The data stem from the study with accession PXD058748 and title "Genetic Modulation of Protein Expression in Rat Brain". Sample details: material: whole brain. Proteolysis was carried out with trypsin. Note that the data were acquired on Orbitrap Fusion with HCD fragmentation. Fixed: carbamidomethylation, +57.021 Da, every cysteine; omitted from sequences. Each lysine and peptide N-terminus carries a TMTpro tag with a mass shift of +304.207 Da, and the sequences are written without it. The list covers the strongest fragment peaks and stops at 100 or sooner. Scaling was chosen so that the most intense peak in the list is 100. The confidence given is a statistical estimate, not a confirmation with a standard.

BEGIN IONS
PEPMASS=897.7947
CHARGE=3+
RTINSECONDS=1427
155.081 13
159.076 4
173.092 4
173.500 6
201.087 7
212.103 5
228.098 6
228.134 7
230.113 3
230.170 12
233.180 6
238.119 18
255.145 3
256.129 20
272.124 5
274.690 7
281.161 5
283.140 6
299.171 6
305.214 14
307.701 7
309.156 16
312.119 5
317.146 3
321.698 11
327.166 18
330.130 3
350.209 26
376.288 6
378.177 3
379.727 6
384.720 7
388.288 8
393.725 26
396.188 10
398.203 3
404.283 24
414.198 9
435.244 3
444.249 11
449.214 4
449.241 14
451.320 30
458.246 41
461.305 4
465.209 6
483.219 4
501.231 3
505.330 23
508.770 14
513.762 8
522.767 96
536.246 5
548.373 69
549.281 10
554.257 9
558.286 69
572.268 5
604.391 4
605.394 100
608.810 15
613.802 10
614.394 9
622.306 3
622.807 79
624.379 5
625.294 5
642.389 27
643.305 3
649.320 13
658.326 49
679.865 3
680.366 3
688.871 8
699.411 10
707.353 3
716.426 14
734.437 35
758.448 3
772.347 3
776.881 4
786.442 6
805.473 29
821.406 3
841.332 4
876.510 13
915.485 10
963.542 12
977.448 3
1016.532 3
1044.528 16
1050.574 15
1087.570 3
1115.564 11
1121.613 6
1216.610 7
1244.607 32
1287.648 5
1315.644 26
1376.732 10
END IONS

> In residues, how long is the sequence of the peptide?
22 amino acid residues.

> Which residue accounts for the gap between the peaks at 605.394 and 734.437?
Observed 129.043, residue mass 129.043, matched to glutamate (E).

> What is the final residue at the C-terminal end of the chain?
K, that is, lysine.

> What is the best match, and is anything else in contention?
VTHGSEEAEAPGTASSAAEGPK
Estimated confidence: 99%

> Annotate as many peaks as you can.
y1	451.320
y2	548.373
y2(2+)	274.690
y3	605.394
y4	734.437
y5	805.473
y6	876.510
y7	963.542
y8	1050.574
y9	1121.613
y12	1376.732
y12(2+)	688.871
b1	404.283
b2	505.330
b3	642.389
b3(2+)	321.698
b4	699.411
b4(2+)	350.209
b5	786.442
b5(2+)	393.725
b6	915.485
b6(2+)	458.246
b7	1044.528
b7(2+)	522.767
b8	1115.564
b8(2+)	558.286
b9	1244.607
b9(2+)	622.807
b10	1315.644
b10(2+)	658.326
b14(2+)	821.406
y4-H2O	716.426
y12-H2O(2+)	679.865
b3-H2O	624.379
b5-H2O(2+)	384.720
b6-H2O(2+)	449.241
b7-H2O(2+)	513.762
b8-H2O(2+)	549.281
b9-H2O(2+)	613.802
b10-H2O(2+)	649.320
b13-H2O(2+)	776.881
a1	376.288
a3	614.394
a5	758.448
a7	1016.532
a8	1087.570
a9	1216.610
a10	1287.648
int. PG	155.081
int. GT	159.076
int. TA	173.092
int. EA	201.087
int. GTA-H2O	212.103
int. GTA	230.113
int. PGT-H2O	238.119
int. PGT	256.129
int. AEA	272.124
int. EEA-H2O	312.119
int. GTAS	317.146
int. APGT	327.166
int. EEA	330.130
int. PGTAS	414.198
int. PGTASS	501.231
whole tag	305.214
y12-H2O(2+) M+1	680.366